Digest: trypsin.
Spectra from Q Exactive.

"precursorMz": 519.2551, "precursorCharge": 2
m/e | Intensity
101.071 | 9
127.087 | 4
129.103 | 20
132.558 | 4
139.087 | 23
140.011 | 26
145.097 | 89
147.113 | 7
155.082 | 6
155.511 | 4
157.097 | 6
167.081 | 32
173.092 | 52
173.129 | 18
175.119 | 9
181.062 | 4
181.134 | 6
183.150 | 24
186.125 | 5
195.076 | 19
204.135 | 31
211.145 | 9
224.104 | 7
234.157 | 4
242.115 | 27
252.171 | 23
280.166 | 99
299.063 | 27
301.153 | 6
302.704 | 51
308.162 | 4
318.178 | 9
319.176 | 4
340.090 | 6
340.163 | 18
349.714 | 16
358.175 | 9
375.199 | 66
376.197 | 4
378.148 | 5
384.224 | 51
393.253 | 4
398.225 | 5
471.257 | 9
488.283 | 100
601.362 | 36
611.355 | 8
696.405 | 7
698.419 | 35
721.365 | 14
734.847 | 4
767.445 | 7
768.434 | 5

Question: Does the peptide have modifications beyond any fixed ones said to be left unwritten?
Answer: Yes. Modification entry: phosphorylation on S3.

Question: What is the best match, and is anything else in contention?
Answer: TAS[Phospho]PLLGNGK
Reliability: 0.99

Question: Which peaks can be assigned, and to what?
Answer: 129.103 is y1-H2O, 145.097 is a2, 147.113 is y1, 155.082 is b2-H2O, 173.092 is b2, 183.150 is internal PL-CO, 186.125 is y2-H2O, 204.135 is y2, 211.145 is internal PL, 242.115 is b3-H3PO4, 301.153 is y3-NH3, 318.178 is y3, 340.090 is b3, 349.714 is y7 2+, 358.175 is y4-NH3, 375.199 is y4, 384.224 is y8-H3PO4 2+, 471.257 is y5-NH3, 488.283 is y5, 601.362 is y6, 698.419 is y7, 767.445 is y8-H3PO4

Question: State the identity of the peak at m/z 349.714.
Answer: Peak at m/z 349.714, assigned y7 2+: the last 7 residues (PLLGNGK), charge 2+.